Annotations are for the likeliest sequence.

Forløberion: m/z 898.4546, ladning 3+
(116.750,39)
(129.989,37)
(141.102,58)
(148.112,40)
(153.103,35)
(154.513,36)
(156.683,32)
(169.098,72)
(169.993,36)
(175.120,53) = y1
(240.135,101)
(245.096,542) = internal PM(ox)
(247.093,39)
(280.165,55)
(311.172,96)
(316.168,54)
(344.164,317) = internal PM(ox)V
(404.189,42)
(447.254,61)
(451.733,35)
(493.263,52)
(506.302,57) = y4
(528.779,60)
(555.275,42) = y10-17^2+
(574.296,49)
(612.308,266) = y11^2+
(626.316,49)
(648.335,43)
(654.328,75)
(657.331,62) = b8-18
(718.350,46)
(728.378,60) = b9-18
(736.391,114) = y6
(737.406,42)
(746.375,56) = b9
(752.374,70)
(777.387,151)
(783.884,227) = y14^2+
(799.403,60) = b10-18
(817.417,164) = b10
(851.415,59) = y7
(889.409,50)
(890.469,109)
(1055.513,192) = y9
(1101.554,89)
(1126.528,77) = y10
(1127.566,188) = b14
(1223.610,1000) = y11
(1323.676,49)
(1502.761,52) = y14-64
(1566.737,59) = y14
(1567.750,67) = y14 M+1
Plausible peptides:
1) VFGGAATAAAPAAAPM(ox)VPAGFDTEAFLR [probable, 90%]
Modified residues: oxidation on M16; Theoretical neutral mass: 2692.3319 Da; Error: +3.7 ppm; Bonds covered: 10 of 27; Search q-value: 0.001; From protein: Tim44-like domain protein (C7S16_2918, A0AAW9CUZ7); Protein positions: 201-228; Precursor neutral mass: 2692.342 Da; Residues the ladder does not order: V1-A9, P11-A14, P15-V17, G20-F21, T23-E24, A25-L27

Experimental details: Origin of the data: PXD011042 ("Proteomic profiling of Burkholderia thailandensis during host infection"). The study's record names Homo sapiens and Burkholderia thailandensis. Sample details: extract: total lysate (input); fraction: gel band 9. Protease used: trypsin. Acquisition was done on Q Exactive.